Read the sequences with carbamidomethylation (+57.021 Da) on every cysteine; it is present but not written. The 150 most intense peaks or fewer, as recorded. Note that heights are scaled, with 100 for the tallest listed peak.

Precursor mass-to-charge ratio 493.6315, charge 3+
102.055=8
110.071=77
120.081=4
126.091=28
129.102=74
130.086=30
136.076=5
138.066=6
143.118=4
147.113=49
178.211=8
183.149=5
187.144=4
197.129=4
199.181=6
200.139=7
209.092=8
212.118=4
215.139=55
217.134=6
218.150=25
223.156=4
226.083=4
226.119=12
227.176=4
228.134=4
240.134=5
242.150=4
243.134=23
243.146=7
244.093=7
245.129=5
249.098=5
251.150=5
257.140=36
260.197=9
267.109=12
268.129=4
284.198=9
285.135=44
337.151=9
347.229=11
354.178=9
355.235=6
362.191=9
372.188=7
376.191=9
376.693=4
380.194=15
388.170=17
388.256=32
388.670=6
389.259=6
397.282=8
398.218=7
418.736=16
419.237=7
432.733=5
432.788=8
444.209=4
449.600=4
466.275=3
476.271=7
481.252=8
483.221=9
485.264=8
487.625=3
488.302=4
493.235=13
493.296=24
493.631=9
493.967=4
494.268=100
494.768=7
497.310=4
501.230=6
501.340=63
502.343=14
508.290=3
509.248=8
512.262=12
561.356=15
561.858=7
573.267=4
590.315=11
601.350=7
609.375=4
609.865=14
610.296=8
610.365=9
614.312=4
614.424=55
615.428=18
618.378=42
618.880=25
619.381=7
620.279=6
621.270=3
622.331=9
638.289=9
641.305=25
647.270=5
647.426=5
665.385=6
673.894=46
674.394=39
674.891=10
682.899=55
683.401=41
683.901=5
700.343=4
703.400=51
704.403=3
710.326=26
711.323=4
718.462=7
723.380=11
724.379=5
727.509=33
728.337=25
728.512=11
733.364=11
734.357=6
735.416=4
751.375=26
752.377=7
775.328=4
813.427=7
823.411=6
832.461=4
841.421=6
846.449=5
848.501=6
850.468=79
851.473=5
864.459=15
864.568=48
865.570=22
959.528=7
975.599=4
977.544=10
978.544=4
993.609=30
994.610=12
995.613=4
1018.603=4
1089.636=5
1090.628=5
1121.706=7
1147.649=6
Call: none found
Measured neutral mass: 1477.873 Da

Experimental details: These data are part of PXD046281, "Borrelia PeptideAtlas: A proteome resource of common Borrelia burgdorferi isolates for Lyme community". Taxonomy: Borreliella burgdorferi. Sample conditions: run type: fraction series; strain: B31-5A4; extract: total proteome, high pH reversed-phase fractionation; fraction: fraction 3.